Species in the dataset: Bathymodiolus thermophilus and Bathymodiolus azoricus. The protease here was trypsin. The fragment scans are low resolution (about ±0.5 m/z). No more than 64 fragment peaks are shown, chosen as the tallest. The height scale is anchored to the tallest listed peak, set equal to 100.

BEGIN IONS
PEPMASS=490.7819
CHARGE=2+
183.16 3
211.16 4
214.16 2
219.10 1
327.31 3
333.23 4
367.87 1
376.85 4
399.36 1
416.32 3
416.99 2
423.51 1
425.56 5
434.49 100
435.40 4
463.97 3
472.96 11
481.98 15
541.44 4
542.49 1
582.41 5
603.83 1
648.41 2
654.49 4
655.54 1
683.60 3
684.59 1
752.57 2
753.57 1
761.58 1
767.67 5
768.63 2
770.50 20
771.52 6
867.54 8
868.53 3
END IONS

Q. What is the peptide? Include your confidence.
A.
* IPSTFFIR	99%

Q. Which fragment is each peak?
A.
- a2, 183.16
- b2, 211.16
- y5-H2O++, 333.23
- y6-H2O++, 376.85
- y7++, 434.49
- p-H2O++, 481.98
- y4, 582.41
- y5, 683.60
- y5 13C, 684.59
- y6-H2O, 752.57
- y6-H2O 13C, 753.57
- y6, 770.50
- y6 13C, 771.52
- y7, 867.54
- y7 13C, 868.53

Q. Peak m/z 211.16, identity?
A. m/z 211.16 is due to b2, that is, the first 2 residues (IP), charge 1+.

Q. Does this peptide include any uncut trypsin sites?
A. No missed cleavages.